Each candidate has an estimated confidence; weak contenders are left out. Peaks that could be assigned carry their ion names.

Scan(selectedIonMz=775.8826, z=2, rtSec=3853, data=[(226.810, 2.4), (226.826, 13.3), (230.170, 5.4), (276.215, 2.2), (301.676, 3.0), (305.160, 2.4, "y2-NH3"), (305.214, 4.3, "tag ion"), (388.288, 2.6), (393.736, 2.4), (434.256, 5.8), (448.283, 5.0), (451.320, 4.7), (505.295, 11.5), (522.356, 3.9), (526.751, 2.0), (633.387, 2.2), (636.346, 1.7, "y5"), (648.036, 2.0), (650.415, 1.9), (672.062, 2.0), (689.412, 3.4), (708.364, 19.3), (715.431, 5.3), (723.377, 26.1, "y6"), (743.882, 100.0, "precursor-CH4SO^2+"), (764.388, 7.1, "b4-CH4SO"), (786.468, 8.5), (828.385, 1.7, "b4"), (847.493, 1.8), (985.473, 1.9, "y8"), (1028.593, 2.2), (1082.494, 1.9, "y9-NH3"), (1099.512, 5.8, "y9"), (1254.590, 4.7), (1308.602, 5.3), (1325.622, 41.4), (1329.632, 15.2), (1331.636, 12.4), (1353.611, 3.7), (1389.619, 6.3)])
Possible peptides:
  (+304.21)-M(+15.99)NFDSNSLFR | very likely
Elemental formula: C61[13C]7H104N16[15N]2O21S; Mass error: -0.9 ppm; Species: Bdellovibrio bacteriovorus; Observed mass: 1549.751 Da
Likely co-fragmented peptide: (+304.21)-EAPLAIELDHDK(+304.21)VM(+15.99)NM(+15.99)QAK(+304.21), charge 4, m/z 775.18; its peaks: 451.320 (y1); 505.295 (b2); 522.356 (y2); 650.415 (y3); 715.431 (b4); 786.468 (b5); 1028.593 (b7)

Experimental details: Material from Bdellovibrio bacteriovorus HD100 was analysed. Recorded for this sample: strain: HD100 and K-12 MG1655; material: cell pellet; genotype: wild type; medium: Ca/HEPES buffer. Cleavage enzyme: trypsin. What were the spectra measured on? Orbitrap Fusion Lumos.